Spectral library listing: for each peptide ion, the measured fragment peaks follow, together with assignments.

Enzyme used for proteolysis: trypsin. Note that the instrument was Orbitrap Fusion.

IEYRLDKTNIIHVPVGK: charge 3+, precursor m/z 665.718
173.128 16%
173.424 49%
185.164 14%
187.144 12%
201.123 18%
204.133 48% "y2"
215.139 23% "a2"
243.134 16% "b2"
243.169 22%
308.173 12%
375.236 12% "y7++"
385.208 55%
400.255 98% "y4"
473.221 17%
482.432 14%
484.279 15%
499.329 26% "y5"
519.265 13%
555.312 16%
559.283 12%
567.306 19% "b9++"
576.287 20%
577.268 25%
585.008 25% "y15+++"
585.683 13%
609.843 27%
612.351 14%
612.823 58%
613.324 65%
615.338 18% "b10-NH3++"
616.269 20%
623.839 16% "b10++"
624.328 20%
630.322 12%
636.380 56% "y6"
659.716 25% "parent-H2O+++"
678.310 37%
685.351 12%
721.397 14%
739.832 16%
740.374 12%
741.904 14%
748.910 33% "b12++"
749.447 58%
749.924 15%
777.387 46%
784.456 19%
790.410 38% "b6"
798.450 88% "b13++"
835.392 12%
837.335 16%
838.915 16%
839.405 16%
845.391 20%
847.444 13%
848.418 100%
896.504 39% "b15++"
897.527 20%
905.479 13%
1037.516 17%
1061.526 56%
1071.543 18%
1151.575 16%
1184.640 22%
Estimated probability: 99%

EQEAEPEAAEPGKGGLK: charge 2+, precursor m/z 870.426
153.709 3%
173.173 3%
178.458 3%
201.087 4% "EA internal"
238.419 3%
240.097 22% "b2-H2O"
243.030 3%
258.108 12% "b2"
312.120 6% "EAE-H2O internal"
330.129 6% "EAE internal"
341.144 6%
369.140 24% "b3-H2O"
374.238 5% "y4"
387.153 7% "b3"
408.303 4%
440.176 23% "b4-H2O"
458.189 5% "b4"
482.621 5%
486.180 4%
498.214 7%
502.218 4%
569.228 5% "b5-H2O"
577.313 19% "y12++"
587.230 17% "b5"
656.409 35% "y7"
677.353 5% "y14++"
741.873 7% "y15++"
767.438 4% "y8-H2O"
772.429 19%
785.447 8% "y8"
856.485 8% "y9"
861.420 32% "parent-H2O++"
927.531 9% "y10"
1056.576 6% "y11"
1135.616 8% "y12-H2O"
1153.619 100% "y12"
1282.657 8% "y13"
1353.710 4% "y14"
1354.663 6%
1479.850 4%
Estimated probability: 99%